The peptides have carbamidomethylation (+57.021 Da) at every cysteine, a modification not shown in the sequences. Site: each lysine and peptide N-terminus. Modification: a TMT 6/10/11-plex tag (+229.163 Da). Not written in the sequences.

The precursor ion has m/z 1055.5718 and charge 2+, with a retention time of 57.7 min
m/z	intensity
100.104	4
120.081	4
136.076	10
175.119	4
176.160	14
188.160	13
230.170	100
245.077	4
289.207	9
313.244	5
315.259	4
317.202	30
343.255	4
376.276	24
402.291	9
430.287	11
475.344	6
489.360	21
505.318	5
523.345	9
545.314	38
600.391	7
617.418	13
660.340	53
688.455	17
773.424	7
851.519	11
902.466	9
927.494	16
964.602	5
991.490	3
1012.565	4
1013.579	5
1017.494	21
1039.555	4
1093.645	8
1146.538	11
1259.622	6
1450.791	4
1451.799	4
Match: SIDDLEDELYAQKL (confident)
Share of listed intensity explained: 76% | Bond coverage: 12 of 13 | Source protein: Tropomyosin alpha-1 chain (Tpm1, P58771) | Protein positions: 252-265 | Precursor neutral mass: 2109.129 Da | Peptide ends: one end was not made by the enzyme | Order not fixed by the main ion series: K13-L14
Annotation:
y2	489.360
y3	617.418
y4	688.455
y5	851.519
y6	964.602
y7	1093.645
y10	1450.791
b1	317.202
b2	430.287
b3	545.314
b4	660.340
b5	773.424
b6	902.466
b7	1017.494
b8	1146.538
b9	1259.622
y3-NH3	600.391
a1	289.207
a2	402.291
ED internal	245.077
imm Y	136.076
whole tag	230.170
y10 M+1	1451.799

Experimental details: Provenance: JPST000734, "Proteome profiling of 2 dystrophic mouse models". The biological material was derived from Mus musculus. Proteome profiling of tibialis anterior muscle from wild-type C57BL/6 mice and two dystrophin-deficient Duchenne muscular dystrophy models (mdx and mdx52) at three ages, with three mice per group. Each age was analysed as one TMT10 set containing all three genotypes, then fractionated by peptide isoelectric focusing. Conditions of this sample: strain: C57BL/6 background; material: tibialis anterior muscle; health: mixed: healthy and Duchenne muscular dystrophy models; multiplexed genotypes: wild type, mdx, mdx52 (3 mice each); fraction: IEF fraction 07. Digested with trypsin. The measurements used Q Exactive as the mass spectrometer and HCD for fragmentation.